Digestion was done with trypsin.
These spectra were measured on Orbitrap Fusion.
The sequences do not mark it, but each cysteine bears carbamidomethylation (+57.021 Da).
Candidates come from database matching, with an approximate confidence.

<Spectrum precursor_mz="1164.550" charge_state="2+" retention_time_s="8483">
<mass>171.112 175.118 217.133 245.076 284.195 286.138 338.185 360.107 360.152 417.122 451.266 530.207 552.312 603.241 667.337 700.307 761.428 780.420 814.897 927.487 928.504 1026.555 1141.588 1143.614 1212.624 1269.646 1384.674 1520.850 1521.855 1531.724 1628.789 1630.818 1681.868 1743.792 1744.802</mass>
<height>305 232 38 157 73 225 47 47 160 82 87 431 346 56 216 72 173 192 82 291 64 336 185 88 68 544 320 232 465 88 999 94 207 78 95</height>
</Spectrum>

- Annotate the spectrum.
  175.118 -> y1, 338.185 -> y2, 451.266 -> y3, 552.312 -> y4, 667.337 -> y5, 780.420 -> y6, 927.487 -> y7, 1026.555 -> y8, 1141.588 -> y9, 1212.624 -> y10, 1269.646 -> y11, 1384.674 -> y12, 1531.724 -> y13, 1628.789 -> y14, 814.897 -> y14++, 1743.792 -> y15, 171.112 -> b2, 284.195 -> b3, 700.307 -> b7, 245.076 -> DE internal, 286.138 -> LGD internal, 360.152 -> DPF internal, 417.122 -> GDED internal, 603.241 -> PFDGAD internal, 1744.802 -> y15 M+1

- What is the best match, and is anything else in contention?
  AVLGDEDPFDGADVFLDTLYR (confidence 0.99)

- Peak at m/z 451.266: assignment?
  The ion y3 gives the peak at m/z 451.266; it corresponds to the last 3 residues (LYR), charge 1+.

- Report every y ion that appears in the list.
  y1, y2, y3, y4, y5, y6, y7, y8, y9, y10, y11, y12, y13, y14 and y15.